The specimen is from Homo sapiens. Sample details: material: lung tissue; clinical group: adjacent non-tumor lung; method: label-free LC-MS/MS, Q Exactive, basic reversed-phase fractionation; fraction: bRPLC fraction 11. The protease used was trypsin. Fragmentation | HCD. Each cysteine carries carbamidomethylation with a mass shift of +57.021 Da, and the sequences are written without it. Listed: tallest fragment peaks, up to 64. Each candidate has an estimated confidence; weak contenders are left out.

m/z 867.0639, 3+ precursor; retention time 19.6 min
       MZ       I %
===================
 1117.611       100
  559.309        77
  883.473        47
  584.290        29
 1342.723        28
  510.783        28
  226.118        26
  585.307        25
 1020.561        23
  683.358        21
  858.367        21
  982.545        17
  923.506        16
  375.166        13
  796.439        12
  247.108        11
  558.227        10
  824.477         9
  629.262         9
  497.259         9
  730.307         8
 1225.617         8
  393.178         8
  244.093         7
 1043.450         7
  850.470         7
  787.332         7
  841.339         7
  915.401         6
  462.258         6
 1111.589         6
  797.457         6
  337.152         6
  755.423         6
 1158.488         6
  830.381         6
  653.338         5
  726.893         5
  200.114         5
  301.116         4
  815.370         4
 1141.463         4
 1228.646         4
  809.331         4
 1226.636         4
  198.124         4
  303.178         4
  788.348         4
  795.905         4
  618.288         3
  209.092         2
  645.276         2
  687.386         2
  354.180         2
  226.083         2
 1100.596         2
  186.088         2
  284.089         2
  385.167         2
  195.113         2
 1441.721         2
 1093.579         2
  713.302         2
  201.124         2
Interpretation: [Carbamyl]-RQDDATGAGQDSENEVSLVSGHQR - almost certain
Modifications: carbamylation on the N-terminus
Molecular formula: C101H163N37O44
Error: +1.7 ppm
Protein's organism: Homo sapiens
Neutral mass: 2598.170 Da
Interpreted peaks:
- 303.178: y(2) +QR
- 497.259: y(4) +GH
- 584.290: y(5) +S
- 683.358: y(6) +V
- 796.439: y(7) +L
- 883.473: y(8) +S
- 982.545: y(9) +V
- 1111.589: y(10) +E
- 1225.617: y(11) +N
- 1441.721: y(13) +SE
- 200.114: b(1) +[Carbamyl]-R
- 558.227: b(4) +QDD
- 629.262: b(5) +A
- 730.307: b(6) +T
- 787.332: b(7) +G
- 858.367: b(8) +A
- 915.401: b(9) +G
- 1043.450: b(10) +Q
- 1158.488: b(11) +D
- 809.331: b(15)++
- 1093.579: y(10)-H2O
- 385.167: b(7)-H2O++
- 841.339: b(8)-NH3
- 1141.463: b(11)-NH3
- 830.381: a(8)
- 186.088: int(GAG)
- 301.116: int(GQD)